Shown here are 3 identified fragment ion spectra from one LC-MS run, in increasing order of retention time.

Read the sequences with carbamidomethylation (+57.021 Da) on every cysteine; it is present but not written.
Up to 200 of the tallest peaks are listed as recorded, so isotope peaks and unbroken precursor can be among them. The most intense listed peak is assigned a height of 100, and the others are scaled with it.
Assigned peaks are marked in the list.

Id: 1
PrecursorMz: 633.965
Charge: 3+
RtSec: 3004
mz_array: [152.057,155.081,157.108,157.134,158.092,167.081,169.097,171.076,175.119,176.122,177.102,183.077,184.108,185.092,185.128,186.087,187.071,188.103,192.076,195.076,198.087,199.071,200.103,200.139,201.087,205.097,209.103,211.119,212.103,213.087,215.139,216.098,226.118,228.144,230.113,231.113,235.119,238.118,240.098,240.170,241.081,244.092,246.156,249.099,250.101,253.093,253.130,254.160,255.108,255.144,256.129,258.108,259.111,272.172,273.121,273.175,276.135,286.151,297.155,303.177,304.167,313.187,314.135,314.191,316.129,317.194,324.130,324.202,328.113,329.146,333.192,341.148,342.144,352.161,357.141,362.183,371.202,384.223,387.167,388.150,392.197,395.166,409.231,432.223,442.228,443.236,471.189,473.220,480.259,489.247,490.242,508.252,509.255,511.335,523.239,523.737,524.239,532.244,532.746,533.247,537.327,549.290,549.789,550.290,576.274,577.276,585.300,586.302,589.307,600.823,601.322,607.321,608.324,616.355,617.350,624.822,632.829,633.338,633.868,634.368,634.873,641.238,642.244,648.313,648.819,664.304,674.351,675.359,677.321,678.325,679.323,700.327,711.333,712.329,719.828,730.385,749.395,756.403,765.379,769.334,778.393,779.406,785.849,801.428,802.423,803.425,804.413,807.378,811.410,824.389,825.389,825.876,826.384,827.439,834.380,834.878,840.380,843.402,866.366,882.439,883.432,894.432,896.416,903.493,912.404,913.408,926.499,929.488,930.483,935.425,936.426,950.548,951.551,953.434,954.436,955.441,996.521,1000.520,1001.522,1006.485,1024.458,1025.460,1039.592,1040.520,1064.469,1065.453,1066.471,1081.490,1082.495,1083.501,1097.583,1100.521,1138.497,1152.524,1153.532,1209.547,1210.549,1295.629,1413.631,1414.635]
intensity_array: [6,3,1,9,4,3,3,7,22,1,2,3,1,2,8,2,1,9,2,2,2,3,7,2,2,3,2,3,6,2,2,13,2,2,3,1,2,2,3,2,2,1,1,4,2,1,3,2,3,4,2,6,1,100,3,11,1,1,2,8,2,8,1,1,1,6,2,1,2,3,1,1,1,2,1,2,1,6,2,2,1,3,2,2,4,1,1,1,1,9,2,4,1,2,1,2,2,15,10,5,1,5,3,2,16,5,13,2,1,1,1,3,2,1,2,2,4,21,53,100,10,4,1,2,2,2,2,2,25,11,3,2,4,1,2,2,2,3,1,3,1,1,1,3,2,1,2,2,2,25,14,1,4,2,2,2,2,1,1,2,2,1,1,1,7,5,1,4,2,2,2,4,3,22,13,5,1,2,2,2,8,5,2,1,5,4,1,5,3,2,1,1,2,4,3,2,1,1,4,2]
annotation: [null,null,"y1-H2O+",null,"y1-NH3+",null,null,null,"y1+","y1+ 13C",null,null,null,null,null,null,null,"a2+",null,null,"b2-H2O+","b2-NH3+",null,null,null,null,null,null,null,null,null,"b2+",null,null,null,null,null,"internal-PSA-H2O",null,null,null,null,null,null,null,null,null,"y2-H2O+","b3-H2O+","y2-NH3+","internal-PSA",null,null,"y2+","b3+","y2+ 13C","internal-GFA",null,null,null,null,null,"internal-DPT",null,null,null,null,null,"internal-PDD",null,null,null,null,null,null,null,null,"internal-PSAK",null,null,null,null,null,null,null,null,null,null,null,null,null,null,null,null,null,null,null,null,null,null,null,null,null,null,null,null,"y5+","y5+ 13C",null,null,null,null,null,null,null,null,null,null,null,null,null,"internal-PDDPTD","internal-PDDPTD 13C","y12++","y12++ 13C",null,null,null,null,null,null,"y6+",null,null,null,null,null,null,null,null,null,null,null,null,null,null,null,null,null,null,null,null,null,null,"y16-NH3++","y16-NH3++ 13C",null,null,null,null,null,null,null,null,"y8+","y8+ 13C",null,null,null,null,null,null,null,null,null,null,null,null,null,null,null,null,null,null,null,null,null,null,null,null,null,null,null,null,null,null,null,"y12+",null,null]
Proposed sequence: NTGFANPSAKPDDPTDPR (fairly confident)
Backbone bonds with an ion: 8 of 17
Protein: threonine-phosphate decarboxylase (cobC, Q3V7J2)
Position in protein: 2-19
Observed mass: 1898.873 Da
Order not fixed by the main ion series: N1-T2, F4-N6, P7-K10, P11-D12, P14-D16
Another precursor seems to contribute: LAQEFTSGEGAR (2+, m/z 633.31): 185.13 (b2+); 246.16 (y2+); 303.18 (y3+); 313.19 (b3+); 432.22 (y4+); 442.23 (b4+); 576.27 (y6+); 677.32 (y7+); 824.39 (y8+); 953.43 (y9+); 1081.49 (y10+); 1152.52 (y11+)

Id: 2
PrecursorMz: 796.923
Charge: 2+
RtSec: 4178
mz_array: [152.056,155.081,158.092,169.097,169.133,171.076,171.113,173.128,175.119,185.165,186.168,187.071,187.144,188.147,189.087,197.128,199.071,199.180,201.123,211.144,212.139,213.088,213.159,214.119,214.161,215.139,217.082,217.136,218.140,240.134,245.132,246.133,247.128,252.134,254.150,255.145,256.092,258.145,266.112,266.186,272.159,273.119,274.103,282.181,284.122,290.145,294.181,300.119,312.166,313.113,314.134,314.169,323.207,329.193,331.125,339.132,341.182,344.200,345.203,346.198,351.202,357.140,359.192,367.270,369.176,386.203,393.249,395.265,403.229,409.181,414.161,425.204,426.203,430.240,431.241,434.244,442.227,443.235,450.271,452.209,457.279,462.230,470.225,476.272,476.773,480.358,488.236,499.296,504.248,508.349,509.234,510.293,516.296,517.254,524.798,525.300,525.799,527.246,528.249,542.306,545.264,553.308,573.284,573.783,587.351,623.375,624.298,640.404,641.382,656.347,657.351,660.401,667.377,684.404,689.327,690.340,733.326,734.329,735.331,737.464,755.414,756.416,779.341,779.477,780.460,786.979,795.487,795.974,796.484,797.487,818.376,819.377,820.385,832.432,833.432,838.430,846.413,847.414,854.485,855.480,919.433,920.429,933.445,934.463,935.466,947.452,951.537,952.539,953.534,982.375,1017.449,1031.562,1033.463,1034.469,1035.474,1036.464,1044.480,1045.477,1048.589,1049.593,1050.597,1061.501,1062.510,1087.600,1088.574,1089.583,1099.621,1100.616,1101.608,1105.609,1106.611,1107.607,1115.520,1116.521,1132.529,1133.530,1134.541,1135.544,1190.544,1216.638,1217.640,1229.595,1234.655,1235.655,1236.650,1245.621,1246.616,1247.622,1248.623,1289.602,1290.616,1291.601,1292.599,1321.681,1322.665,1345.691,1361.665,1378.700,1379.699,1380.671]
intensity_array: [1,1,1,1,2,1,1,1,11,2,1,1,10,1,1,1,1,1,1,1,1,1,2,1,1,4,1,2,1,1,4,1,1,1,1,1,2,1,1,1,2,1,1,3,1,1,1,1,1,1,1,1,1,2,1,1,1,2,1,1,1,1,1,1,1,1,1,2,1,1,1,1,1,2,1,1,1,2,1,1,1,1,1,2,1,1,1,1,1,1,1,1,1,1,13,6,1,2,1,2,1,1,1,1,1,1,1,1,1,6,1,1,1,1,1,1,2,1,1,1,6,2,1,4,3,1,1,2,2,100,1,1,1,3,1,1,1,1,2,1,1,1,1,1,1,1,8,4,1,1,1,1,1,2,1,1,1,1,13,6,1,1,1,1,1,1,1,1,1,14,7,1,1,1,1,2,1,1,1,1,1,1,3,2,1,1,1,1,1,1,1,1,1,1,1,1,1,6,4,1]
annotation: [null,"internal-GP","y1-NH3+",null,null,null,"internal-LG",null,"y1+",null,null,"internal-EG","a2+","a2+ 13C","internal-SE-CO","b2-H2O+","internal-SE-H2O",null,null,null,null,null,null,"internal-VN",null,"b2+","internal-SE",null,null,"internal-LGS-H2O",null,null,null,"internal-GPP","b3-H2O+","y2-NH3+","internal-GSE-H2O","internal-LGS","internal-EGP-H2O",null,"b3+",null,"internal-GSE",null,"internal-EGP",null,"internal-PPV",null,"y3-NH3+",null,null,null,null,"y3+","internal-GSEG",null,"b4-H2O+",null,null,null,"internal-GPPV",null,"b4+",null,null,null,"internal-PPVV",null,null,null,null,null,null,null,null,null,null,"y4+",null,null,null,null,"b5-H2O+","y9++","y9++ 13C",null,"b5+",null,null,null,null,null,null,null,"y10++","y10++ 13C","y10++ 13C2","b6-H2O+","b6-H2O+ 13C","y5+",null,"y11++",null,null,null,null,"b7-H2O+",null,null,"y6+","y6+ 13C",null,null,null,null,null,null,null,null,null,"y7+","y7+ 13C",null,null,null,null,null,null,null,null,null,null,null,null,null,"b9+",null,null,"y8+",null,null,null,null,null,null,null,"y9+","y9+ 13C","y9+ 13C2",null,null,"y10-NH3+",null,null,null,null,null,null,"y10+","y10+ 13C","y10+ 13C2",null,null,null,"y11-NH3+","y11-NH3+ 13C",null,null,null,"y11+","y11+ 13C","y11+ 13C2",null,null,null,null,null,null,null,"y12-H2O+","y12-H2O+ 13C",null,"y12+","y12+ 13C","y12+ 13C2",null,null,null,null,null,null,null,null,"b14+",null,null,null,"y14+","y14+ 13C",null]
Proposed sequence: TLGSEGPPVVNVNGPR (confident)
Backbone bonds with an ion: 14 of 15
Protein: dihydrouracil dehydrogenase (NAD(+)) (SPO1777, Q5LSJ1)
Position in protein: 46-61
Observed mass: 1591.831 Da
Order not fixed by the main ion series: T1-L2

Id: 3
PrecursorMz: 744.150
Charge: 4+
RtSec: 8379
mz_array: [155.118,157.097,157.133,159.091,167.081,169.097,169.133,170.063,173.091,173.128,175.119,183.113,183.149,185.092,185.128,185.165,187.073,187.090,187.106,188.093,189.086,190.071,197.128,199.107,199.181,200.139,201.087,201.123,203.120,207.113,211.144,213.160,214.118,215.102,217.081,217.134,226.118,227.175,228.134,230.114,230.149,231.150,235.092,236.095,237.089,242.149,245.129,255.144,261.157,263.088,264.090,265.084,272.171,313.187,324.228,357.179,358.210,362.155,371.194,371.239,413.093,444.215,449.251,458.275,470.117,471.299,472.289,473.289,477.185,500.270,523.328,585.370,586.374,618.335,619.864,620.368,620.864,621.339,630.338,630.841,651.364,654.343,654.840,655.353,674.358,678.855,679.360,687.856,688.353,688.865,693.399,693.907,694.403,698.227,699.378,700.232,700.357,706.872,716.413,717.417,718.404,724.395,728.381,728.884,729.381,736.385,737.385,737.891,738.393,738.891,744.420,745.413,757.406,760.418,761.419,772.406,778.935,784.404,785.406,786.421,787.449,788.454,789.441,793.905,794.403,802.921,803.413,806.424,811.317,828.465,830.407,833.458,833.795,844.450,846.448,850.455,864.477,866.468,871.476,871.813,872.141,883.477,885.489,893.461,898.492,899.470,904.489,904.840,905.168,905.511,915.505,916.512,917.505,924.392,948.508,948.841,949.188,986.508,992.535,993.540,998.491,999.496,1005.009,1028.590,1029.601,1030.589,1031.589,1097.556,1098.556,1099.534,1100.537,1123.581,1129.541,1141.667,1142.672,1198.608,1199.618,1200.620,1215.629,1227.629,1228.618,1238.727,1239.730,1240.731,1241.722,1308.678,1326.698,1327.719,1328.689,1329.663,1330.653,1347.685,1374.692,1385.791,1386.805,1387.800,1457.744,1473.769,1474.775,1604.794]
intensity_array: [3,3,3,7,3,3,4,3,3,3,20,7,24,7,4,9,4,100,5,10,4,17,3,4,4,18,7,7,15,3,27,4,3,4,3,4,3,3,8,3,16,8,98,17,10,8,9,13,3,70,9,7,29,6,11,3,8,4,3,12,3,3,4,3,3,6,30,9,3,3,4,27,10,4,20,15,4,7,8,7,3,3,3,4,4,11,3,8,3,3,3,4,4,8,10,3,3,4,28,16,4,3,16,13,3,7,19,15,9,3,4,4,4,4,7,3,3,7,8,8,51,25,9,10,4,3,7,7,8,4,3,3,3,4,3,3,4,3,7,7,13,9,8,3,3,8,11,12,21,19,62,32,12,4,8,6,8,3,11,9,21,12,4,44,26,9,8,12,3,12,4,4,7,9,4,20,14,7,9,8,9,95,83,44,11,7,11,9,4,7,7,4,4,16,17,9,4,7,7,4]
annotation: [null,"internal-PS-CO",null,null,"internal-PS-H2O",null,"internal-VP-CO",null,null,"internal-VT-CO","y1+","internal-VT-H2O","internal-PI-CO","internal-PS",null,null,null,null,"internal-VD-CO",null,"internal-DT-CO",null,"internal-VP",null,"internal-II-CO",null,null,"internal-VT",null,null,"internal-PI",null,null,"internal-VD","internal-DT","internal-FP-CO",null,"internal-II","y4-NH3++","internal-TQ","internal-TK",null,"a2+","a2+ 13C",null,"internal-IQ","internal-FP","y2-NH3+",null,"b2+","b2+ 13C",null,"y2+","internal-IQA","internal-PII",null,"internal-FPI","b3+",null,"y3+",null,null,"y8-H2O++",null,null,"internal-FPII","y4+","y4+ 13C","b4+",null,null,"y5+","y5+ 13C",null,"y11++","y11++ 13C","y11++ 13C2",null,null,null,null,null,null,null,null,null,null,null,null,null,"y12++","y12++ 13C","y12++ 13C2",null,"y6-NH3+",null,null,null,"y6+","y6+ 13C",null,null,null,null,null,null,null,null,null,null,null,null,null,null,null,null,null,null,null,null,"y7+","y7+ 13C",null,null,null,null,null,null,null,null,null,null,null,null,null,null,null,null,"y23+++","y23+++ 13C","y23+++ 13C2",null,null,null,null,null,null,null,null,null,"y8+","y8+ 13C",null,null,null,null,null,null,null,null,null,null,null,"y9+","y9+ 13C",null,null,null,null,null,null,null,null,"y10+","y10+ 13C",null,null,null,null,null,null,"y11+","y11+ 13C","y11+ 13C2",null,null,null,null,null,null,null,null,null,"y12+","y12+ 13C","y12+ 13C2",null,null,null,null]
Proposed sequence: MMVDTQVRPSDVTKFPIIQAMLTVPR (confident)
Backbone bonds with an ion: 15 of 25
Protein: Protein-L-isoaspartate O-methyltransferase (pcm-1, Q5LU20)
Position in protein: 10-35
Observed mass: 2972.571 Da
Order not fixed by the main ion series: T5-K14

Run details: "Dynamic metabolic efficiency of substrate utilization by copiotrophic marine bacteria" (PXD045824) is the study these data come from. The study's record names Alteromonas macleodii and Ruegeria pomeroyi DSS-3. Sample details: strain: DSS-3; material: cells; medium: glucose + acetate. Protein digestion was performed with trypsin. What were the spectra measured on? Orbitrap Fusion.